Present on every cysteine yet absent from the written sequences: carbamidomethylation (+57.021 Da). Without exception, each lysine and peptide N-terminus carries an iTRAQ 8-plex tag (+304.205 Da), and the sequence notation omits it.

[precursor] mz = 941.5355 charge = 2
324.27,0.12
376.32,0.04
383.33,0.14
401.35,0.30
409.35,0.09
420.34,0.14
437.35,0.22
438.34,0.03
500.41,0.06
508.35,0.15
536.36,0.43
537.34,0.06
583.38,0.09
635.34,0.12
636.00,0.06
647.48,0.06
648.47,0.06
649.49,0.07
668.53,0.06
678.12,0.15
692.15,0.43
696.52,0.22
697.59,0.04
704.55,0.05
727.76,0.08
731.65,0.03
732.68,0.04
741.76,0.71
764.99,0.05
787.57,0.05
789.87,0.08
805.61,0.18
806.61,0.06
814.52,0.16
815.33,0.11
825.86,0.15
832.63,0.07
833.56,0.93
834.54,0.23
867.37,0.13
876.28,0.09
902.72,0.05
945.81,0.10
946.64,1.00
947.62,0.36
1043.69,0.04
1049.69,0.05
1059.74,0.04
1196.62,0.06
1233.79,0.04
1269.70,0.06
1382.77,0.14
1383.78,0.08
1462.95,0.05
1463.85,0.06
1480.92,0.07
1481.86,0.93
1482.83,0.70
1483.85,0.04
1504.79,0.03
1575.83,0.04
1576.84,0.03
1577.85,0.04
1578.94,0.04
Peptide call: DYLHLPPEIVPATL, 99%
PTMs: only the fixed ones; Chemical formula: C82[13C]7H140N19[15N]O24; Monoisotopic mass: 1881.0555 Da; Error: +0.5 ppm; Measured neutral mass: 1881.056 Da; Cleavage: one end was not made by the enzyme; Order not shown by the fragments: P7-E8
Peak identities:
324.27,0.12 = ?
376.32,0.04 = ?
383.33,0.14 = y4-H2O
401.35,0.30 = y4
409.35,0.09 = ?
420.34,0.14 = b1
437.35,0.22 = ?
438.34,0.03 = ?
500.41,0.06 = y5
508.35,0.15 = ?
536.36,0.43 = ?
537.34,0.06 = ?
583.38,0.09 = b2
635.34,0.12 = ?
636.00,0.06 = ?
647.48,0.06 = ?
648.47,0.06 = ?
649.49,0.07 = ?
668.53,0.06 = a3
678.12,0.15 = ?
692.15,0.43 = b9²⁺
696.52,0.22 = b3
697.59,0.04 = b3 M+1
704.55,0.05 = ?
727.76,0.08 = ?
731.65,0.03 = ?
732.68,0.04 = ?
741.76,0.71 = b10²⁺
764.99,0.05 = ?
787.57,0.05 = ?
789.87,0.08 = ?
805.61,0.18 = a4
806.61,0.06 = ?
814.52,0.16 = ?
815.33,0.11 = ?
825.86,0.15 = b12²⁺
832.63,0.07 = ?
833.56,0.93 = b4
834.54,0.23 = b4 M+1
867.37,0.13 = ?
876.28,0.09 = b13²⁺
902.72,0.05 = ?
945.81,0.10 = ?
946.64,1.00 = b5
947.62,0.36 = b5 M+1
1043.69,0.04 = b6
1049.69,0.05 = y10
1059.74,0.04 = ?
1196.62,0.06 = ?
1233.79,0.04 = ?
1269.70,0.06 = b8
1382.77,0.14 = b9
1383.78,0.08 = b9 M+1
1462.95,0.05 = y13
1463.85,0.06 = b10-H2O
1480.92,0.07 = ?
1481.86,0.93 = b10
1482.83,0.70 = b10 M+1
1483.85,0.04 = ?
1504.79,0.03 = ?
1575.83,0.04 = ?
1576.84,0.03 = ?
1577.85,0.04 = ?
1578.94,0.04 = b11

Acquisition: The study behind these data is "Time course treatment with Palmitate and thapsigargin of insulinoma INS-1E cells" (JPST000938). Taxon: Rattus rattus. Sample conditions: material: INS-1E insulinoma cells; strain: INS-1E. The sample was digested using trypsin. Acquisition: CID on LTQ Orbitrap Velos. Fragment m/z values are accurate only to about 0.5.